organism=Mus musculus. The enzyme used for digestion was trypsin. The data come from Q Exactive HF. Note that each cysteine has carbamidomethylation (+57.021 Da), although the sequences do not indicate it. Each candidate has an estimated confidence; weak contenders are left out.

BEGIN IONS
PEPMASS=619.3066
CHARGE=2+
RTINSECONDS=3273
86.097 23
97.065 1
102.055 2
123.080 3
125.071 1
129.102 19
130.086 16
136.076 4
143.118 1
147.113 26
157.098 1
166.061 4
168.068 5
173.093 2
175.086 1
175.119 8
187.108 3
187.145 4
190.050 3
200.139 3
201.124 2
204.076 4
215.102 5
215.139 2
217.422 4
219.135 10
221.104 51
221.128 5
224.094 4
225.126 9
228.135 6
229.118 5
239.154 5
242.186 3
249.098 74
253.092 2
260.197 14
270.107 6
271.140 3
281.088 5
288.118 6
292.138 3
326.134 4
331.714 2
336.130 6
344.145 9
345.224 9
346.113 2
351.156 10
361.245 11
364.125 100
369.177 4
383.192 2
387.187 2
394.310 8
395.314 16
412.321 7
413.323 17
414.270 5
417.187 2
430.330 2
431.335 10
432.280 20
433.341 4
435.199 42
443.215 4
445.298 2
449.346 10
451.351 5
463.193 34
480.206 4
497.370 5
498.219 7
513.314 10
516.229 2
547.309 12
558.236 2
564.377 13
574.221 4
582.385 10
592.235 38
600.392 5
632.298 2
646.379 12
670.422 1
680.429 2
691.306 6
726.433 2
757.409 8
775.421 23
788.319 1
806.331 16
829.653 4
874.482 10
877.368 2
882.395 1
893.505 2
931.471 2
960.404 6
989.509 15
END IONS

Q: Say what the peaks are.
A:
147.113	y1+ +K
260.197	y2+ +L
361.245	y3+ +T
432.280	y4+ +A
547.309	y5+ +D
646.379	y6+ +V
775.421	y7+ +E
874.482	y8+ +V
989.509	y9+ +D
249.098	b2+ +(pyro)-QH
364.125	b3+ +D
463.193	b4+ +V
592.235	b5+ +E
691.306	b6+ +V
806.331	b7+ +D
877.368	b8+ +A
129.102	y1-H2O+
130.086	y1-NH3+
242.186	y2-H2O+
414.270	y4-H2O+
757.409	y7-H2O+
346.113	b3-H2O+
574.221	b5-H2O+
788.319	b7-H2O+
960.404	b9-H2O+
221.104	a2+
336.130	a3+
435.199	a4+
173.093	int AT
187.108	int DV-CO
187.145	int TL-CO
201.124	int VE-CO
215.102	int DV
215.139	int TL
229.118	int VE
253.092	int HD
270.107	int DAT-H2O
288.118	int DAT
326.134	int DVE-H2O
344.145	int DVE
387.187	int VDAT
443.215	int DVEV
86.097	L/I immonium
102.055	E immonium

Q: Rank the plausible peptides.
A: (pyro)-QHDVEVDATLK (99%)